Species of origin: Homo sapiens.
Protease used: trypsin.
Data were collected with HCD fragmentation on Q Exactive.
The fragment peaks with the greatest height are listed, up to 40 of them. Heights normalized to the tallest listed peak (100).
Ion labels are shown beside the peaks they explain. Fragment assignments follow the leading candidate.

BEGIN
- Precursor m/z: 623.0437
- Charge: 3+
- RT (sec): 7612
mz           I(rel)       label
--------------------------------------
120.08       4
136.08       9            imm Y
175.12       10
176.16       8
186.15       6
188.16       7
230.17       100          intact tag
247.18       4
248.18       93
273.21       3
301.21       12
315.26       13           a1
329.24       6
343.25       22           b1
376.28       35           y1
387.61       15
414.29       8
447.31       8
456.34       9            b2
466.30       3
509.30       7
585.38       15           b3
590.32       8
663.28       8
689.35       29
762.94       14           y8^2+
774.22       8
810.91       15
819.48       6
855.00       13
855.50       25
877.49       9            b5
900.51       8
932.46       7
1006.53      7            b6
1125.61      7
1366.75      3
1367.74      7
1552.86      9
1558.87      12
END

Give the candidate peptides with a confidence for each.
[+229.1629]-ILEYEEQK[+229.1629]K[+229.1629]
Posterior probability: 99%

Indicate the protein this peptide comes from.
DENN domain-containing protein 2D (DENND2D, Q9H6A0), residues 453 to 461.

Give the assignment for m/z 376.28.
That peak, m/z 376.28, is y1: the last residue (K), charge 1+.

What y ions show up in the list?
y1 and y8.